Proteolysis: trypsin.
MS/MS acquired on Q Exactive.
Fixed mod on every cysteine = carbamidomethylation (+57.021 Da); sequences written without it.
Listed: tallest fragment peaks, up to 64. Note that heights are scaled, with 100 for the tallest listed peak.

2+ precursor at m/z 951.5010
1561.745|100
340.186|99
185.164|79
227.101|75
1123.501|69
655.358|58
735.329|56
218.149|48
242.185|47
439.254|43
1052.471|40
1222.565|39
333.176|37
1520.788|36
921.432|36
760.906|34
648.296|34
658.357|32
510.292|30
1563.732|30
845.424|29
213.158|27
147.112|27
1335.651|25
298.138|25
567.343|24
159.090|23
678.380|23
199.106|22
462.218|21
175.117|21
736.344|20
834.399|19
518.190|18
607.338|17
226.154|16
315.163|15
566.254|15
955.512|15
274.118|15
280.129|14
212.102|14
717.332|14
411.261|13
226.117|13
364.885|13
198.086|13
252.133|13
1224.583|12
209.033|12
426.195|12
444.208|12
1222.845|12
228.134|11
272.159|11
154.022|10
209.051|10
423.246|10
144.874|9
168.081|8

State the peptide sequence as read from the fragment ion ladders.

The precursor sits at m/z 951.5010 with charge 2+, so the neutral mass is 1900.987 Da.

y series, read from the C-terminus, beginning at water plus a proton (19.018):
y1 147.112: +128.094 = K
y2 218.149: +71.037 = A
y3 333.176: +115.027 = D
y4 462.218: +129.042 = E
y5 648.296: +186.078 = W
y6 735.329: +87.033 = S
y7 834.399: +99.070 = V
y8 921.432: +87.033 = S
y9 1052.471: +131.039 = M
y10 1123.501: +71.030 = A
y11 1222.565: +99.064 = V
y12 1335.651: +113.086 = L/I
y14 1561.745: +226.094 = a gap that could be E + P
From the last y ion to the intact peptide (MH+): 340.25 = a gap of unknown composition

b series read N-terminus first; origin at a proton (1.007):
b2 213.158: +212.151 = a gap that could be L/I + V
b ion 567.343: +354.185 = a gap of unknown composition

The complement of y 1561.745 lies 128.10 from b 213.158: K

Sequence with mass gaps: <gap 212.151>K<gap 226.094>LVAMSVSWEDAK. Mass does not tell L from I, so L stands for either.

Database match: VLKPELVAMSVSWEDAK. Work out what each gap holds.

VL accounts for the 212.151 gap (calc. 212.152).
PE accounts for the 226.094 gap (calc. 226.095).
The whole peptide comes to 1900.997 Da, against 1900.987 measured.

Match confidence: almost certain
Peak annotations: 147.11 (y1), 159.09 (imm W), 185.16 (a2), 199.11 (int PE-CO), 213.16 (b2), 218.15 (y2), 226.15 (int KP), 227.10 (int PE), 242.19 (int LK), 274.12 (int SW), 315.16 (y3-H2O), 333.18 (y3), 340.19 (int PEL), 439.25 (int PELV), 444.21 (y4-H2O), 462.22 (y4), 510.29 (int PELVA), 567.34 (b5), 648.30 (y5), 735.33 (y6), 834.40 (y7), 845.42 (y15 2+), 921.43 (y8), 1052.47 (y9), 1123.50 (y10), 1222.57 (y11), 1335.65 (y12), 1561.75 (y14)